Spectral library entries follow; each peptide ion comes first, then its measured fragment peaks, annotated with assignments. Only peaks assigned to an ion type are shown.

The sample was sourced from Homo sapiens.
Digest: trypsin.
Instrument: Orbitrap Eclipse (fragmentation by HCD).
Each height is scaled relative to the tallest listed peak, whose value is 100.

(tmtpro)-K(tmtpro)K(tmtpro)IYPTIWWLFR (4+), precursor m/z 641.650
120.080	18	imm(F)
158.092	14	y_1-NH3
159.091	67	imm(W)
175.119	66	y_1
181.097	8	PT-H2O internal
199.107	9	PT internal
272.175	8	IW-CO internal
294.181	8	PTI-H2O internal
300.170	13	IW internal
305.160	23	y_2-NH3
305.214	19	intact tag
312.191	11	PTI internal
322.187	18	y_2
345.171	9	WW-CO internal
373.165	20	WW internal
418.245	10	y_3-NH3
428.306	14	b_3+++
435.271	22	y_3
482.661	14	b_4+++
486.250	10	IWW internal
548.694	19	b_6+++
549.028	24	b_6+++ 13C
586.388	14	b_7+++
604.323	8	y_4-NH3
621.350	35	y_4
723.486	9	b_4++
737.516	8	b_1
807.429	47	y_5
920.513	17	y_6
1021.559	17	y_7
1118.613	81	y_8
1119.616	100	y_8 13C
1281.677	40	y_9
1282.678	54	y_9 13C
1394.759	16	y_10
1395.762	23	y_10 13C
Est. probability: 99%

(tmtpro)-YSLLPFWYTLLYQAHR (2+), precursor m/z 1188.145
110.071	34	imm(H)
120.081	6	imm(F)
136.075	14	imm(Y)
158.092	8	y_1-NH3
159.091	17	imm(W)
175.119	46	y_1
209.103	13	AH internal
217.133	21	PF-CO internal
245.128	31	PF internal
295.151	19	y_2-NH3
305.214	33	intact tag
312.178	10	y_2
334.155	6	FW internal
366.188	8	y_3-NH3
383.214	11	y_3
431.207	33	PFW internal
433.186	12	WYT-H2O internal
440.283	34	a_1
451.197	7	WYT internal
468.277	67	b_1
511.273	8	y_4
527.314	17	a_2
537.299	19	b_2-H2O
555.309	100	b_2
594.271	15	PFWY internal
640.398	39	a_3
650.383	23	b_3-H2O
657.310	11	y_5-NH3
668.394	68	b_3
674.336	10	y_5
695.319	14	PFWYT internal
753.481	15	a_4
770.394	7	y_6-NH3
781.477	49	b_4
808.401	13	PFWYTL internal
900.502	9	y_7
1001.552	8	y_8
1002.552	9	y_8 13C
1164.612	10	y_9
1165.617	12	y_9 13C
1350.692	7	y_10
1351.698	11	y_10 13C
1594.812	28	y_12
Est. probability: 99%

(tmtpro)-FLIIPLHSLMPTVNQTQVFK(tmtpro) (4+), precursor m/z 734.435
110.071	32	imm(H)
120.080	25	imm(F)
212.102	8	QT-H2O internal
225.098	6	HS internal
230.113	13	QT internal
243.108	10	NQ internal
305.214	15	intact tag
348.203	6	PLH internal
412.219	7	PTVN internal
424.288	5	a_1
435.234	5	PLHS internal
451.320	78	y_1
452.283	20	b_1
469.222	7	HSLM internal
548.318	6	PLHSL internal
565.367	40	b_2
569.868	22	b_7++
598.388	100	y_2
604.379	40	b_8-H2O++
613.385	56	b_8++
660.921	47	b_9-H2O++
669.927	26	b_9++
678.451	67	b_3
679.361	12	PLHSLM internal
697.457	36	y_3
791.535	87	b_4
808.490	9	y_4-NH3
825.508	11	y_4
1001.671	37	b_6
1469.892	5	b_10
Est. probability: 99%

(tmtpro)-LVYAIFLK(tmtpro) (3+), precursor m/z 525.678
120.081	63	imm(F)
136.076	27	imm(Y)
305.214	10	intact tag
390.304	11	a_1
418.299	48	b_1
451.320	72	y_1
489.372	7	a_2
517.367	91	b_2
564.404	41	y_2
652.437	9	a_3
680.430	91	b_3
711.473	22	y_3
723.472	14	a_4
751.467	100	b_4
836.557	8	a_5
864.552	21	b_5
Est. probability: 99%